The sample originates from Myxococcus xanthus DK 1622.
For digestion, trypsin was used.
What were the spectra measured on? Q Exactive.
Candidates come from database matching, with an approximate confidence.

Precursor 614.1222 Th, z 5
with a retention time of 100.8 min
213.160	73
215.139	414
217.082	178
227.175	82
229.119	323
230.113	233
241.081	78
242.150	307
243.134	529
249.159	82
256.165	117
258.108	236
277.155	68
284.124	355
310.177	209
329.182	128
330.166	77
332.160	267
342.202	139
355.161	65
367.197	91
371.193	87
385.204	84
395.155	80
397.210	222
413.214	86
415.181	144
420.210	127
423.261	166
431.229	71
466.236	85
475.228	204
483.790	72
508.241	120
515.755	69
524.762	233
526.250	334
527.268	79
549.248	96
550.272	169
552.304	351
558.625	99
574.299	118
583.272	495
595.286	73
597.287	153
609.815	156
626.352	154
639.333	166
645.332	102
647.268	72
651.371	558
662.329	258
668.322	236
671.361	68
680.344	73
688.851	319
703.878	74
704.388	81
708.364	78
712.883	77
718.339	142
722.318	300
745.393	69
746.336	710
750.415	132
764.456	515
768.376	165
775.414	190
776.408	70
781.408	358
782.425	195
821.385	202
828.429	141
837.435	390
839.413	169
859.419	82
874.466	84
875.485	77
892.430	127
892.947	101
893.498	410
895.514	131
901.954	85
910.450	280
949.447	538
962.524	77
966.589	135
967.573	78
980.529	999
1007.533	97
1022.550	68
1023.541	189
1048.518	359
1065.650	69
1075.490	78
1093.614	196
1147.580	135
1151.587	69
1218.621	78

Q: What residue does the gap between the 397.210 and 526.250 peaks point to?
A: The gap amounts to 129.040; the matching residue is glutamate (E) at residue mass 129.043.

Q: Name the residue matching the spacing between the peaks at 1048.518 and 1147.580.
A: The interval measures 99.062 and matches valine (V), residue mass 99.068.

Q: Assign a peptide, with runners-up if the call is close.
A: IEPGEIEAALLQEPSISAAVVGAVGDHHEK
Confidence: 0.99

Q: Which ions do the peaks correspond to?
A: 215.139 a2+; 230.113 int. SAA; 242.150 int. AAV; 243.134 b2+; 256.165 int. AAL; 284.124 int. EPG; 329.182 int. SAAV; 355.161 int. QEP; 371.193 int. LQE; 397.210 b4+; 413.214 y3+; 475.228 y9++; 508.241 b5-H2O+; 515.755 y10-H2O++; 524.762 y10++; 526.250 b5+; 550.272 y4+; 558.625 y17+++; 574.299 y11++; 597.287 int. PGEIEA; 609.815 y12++; 639.333 b6+; 645.332 y13++; 688.851 y14++; 722.318 y6+; 745.393 y15++; 768.376 b7+; 821.385 y7+; 828.429 y17-H2O++; 837.435 y17++; 839.413 b8+; 892.430 y8+; 892.947 y18-H2O++; 901.954 y18++; 910.450 b9+; 949.447 y9+; 1023.541 b10+; 1048.518 y10+; 1147.580 y11+; 1218.621 y12+

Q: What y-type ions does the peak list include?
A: y3, y4, y6, y7, y8, y9, y10, y11, y12, y13, y14, y15, y17 and y18.

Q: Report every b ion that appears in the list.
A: b2, b4, b5, b6, b7, b8, b9 and b10.

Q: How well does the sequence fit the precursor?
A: The calculated value is m/z 614.1207, and the resulting error is +2.5 ppm.

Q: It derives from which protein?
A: Non-ribosomal peptide synthase/polyketide synthase (MXAN_4299, Q1D4E9), residues 945 to 974.